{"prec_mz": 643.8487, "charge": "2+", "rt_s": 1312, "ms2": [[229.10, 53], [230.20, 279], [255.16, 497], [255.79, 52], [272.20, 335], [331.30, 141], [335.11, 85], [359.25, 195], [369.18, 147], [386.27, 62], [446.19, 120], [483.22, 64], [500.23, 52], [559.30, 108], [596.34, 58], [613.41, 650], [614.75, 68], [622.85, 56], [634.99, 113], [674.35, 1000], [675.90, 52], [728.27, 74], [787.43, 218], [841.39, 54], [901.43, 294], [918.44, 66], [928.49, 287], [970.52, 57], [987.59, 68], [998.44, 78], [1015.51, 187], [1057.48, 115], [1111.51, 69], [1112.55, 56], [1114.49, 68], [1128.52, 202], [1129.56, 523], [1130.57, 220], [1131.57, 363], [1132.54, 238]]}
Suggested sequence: [TMT6plex]-ESLDINNPR (0.99)
Backbone bonds with an ion: 8 of 8 | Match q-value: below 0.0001 | Precursor neutral mass: 1285.683 Da | Residues whose order the peaks leave open: none
Ion assignments: b4 at 674.35, y5 at 613.41, y2-NH3 at 255.16, y2 at 272.20, b6 at 901.43, y8 at 928.49, b5 at 787.43, b1 at 359.25, b7 at 1015.51, y3-NH3 at 369.18, a1 at 331.30, b2 at 446.19, precursor-H2O^2+ at 634.99, b3 at 559.30, b7-NH3 at 998.44, y6 at 728.27, a7 at 987.59, y4-NH3 at 483.22, y3 at 386.27, y5-NH3 at 596.34, b8 at 1112.55, y7 at 841.39, y4 at 500.23

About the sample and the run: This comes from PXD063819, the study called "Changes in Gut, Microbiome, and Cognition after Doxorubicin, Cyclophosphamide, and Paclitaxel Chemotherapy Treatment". The sample material stems from Mus musculus. Proteolysis: trypsin. Instrument: Orbitrap Eclipse. The fragment scans are low resolution (about ±0.5 m/z).